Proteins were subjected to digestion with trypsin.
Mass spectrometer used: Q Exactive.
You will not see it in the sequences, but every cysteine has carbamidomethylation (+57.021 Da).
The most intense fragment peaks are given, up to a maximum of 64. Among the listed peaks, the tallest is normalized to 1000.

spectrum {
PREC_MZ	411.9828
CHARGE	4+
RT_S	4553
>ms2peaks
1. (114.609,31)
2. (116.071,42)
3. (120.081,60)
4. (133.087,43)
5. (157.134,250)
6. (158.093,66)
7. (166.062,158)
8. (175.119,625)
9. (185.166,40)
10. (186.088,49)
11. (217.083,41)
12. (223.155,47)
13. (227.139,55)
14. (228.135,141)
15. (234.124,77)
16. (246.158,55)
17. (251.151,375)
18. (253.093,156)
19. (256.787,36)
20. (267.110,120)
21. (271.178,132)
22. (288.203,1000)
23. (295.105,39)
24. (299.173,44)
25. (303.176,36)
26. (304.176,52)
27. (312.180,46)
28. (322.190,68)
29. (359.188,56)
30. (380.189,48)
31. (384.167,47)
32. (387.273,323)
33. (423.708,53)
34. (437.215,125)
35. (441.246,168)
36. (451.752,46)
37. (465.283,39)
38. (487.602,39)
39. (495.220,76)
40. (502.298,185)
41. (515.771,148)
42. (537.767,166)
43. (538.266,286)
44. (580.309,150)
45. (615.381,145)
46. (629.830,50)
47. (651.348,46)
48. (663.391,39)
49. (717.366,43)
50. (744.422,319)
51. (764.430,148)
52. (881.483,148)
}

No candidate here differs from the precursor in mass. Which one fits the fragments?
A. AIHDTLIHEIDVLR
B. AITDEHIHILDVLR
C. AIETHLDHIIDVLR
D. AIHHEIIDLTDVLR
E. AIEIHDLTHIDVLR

Answer: A

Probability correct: 99%
Peak annotations: a_2 (157.134), y_1-NH3 (158.093), y_1 (175.119), internal-DT (217.083), internal-IH-CO (223.155), internal-IH (251.151), internal-HD (253.093), internal-HE (267.110), y_2-NH3 (271.178), y_2 (288.203), b_3-H2O (304.176), b_3 (322.190), y_3 (387.273), b_4 (437.215), y_7^2 (441.246), internal-TLIH (465.283), y_12^3 (487.602), internal-HEID (495.220), y_4 (502.298), b_9^2 (515.771), b_5 (538.266), y_5 (615.381), b_11^2 (629.830), b_6 (651.348), y_6 (744.422), b_7 (764.430), y_7 (881.483)